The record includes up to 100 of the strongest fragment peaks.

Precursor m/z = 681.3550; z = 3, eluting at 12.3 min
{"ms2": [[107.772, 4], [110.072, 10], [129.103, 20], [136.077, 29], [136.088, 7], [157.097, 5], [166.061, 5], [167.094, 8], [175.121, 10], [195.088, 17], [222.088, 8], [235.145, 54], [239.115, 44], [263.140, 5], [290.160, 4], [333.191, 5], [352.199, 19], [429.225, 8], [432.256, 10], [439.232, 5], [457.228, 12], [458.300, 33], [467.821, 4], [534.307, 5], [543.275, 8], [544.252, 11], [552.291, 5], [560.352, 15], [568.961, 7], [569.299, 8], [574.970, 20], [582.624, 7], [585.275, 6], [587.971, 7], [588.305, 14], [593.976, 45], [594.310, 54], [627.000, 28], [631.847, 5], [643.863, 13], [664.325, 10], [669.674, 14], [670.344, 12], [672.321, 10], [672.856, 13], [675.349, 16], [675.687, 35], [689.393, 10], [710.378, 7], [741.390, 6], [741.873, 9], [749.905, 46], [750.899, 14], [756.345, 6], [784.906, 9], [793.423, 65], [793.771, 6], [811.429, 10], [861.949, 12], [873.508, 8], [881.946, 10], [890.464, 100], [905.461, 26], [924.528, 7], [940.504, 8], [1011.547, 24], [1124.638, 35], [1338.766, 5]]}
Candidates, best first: {"YVGHSPDRQEALEKVTGR": 0.99}
Modifications: none; Calculated mass: 2041.0341 Da; Precursor error: +4.4 ppm; Intensity explained: 63%; Protein: 4-hydroxybenzoyl-CoA reductase subunit alpha (DEACI_1597, A0A8S0WN18); Position in protein: 20-37; Measured neutral mass: 2041.043 Da; Order not fixed by the main ion series: P6-D7, R8-E10, A11-L12, T16-G17
Peak assignments:
110.072,Imm-H
129.103,int VG-CO
136.077,Imm-Y
157.097,int VG
167.094,int GH-CO
175.121,y1
195.088,int GH
235.145,a2
263.140,b2
333.191,y3
429.225,a4
432.256,y4
457.228,b4
544.252,b5
560.352,y5
574.970,y15+++
585.275,b10++
593.976,y16+++
594.310,y16+++ 13C
627.000,y17+++
643.863,y11++
675.349,p-H2O+++
675.687,p-NH3+++
689.393,y6
741.390,y13-NH3++
749.905,y13++
756.345,b7
784.906,y14-NH3++
793.423,y14++
861.949,y15++
873.508,y8
881.946,y16-NH3++
890.464,y16++
Looks chimeric with: THLSLTHDPTLK, charge 2, m/z 681.88; its peaks: b2 239.115, b3 352.199, b4 439.232, y4 458.300, y7 811.429, y9 1011.547, y10 1124.638

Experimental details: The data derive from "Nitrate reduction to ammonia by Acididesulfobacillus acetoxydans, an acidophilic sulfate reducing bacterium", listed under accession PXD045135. The biological source of the sample is Acididesulfobacillus acetoxydans. Sample details: strain: DSM 29876; material: cells; medium: anoxic basal medium with glycerol and yeast extract; time: mid-exponential phase; treatment: nitrate as electron acceptor (20 mM nitrate). Protease used: trypsin. Note that the data were acquired on Orbitrap Exploris 480 with HCD fragmentation.